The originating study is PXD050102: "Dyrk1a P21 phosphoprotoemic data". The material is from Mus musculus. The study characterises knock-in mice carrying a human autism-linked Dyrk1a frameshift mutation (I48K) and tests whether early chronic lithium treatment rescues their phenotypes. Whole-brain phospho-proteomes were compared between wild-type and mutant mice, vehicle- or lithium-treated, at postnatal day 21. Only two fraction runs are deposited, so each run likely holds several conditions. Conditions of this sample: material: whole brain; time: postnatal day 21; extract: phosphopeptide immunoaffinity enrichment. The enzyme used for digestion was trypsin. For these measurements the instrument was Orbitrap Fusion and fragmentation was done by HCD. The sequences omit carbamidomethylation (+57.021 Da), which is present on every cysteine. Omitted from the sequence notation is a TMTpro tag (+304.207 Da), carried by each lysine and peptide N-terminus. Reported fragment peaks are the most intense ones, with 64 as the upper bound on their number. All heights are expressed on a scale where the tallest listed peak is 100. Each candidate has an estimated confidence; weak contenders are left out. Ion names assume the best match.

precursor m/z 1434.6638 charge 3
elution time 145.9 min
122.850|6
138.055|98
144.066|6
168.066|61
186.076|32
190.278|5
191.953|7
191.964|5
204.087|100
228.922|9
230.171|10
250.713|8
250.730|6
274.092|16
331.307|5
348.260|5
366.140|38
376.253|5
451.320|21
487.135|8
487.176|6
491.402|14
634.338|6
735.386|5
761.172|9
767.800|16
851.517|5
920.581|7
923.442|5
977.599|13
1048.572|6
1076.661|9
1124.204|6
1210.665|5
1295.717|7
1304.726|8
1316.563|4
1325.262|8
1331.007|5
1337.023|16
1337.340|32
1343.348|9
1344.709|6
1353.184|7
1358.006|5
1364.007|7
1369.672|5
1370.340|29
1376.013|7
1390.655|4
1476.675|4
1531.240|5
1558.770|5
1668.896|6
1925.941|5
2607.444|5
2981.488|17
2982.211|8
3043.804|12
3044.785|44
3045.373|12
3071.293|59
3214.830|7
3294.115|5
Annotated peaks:
451.320	y(1)
977.599	y(7)
1076.661	y(8)
920.581	y(6)
1048.572	y(17)²⁺
634.338	b(3)
923.442	b(6)
376.253	b(1)
735.386	b(4)
1331.007	b(20)²⁺
348.260	a(1)
Putative IDs: {"AEETGMS[Phospho]S[Phospho]EDDGLPRS[Phospho]PPEMSLLHDVGPGTTIK": 0.75, "other": 0.25}
Observed mass: 4300.970 Da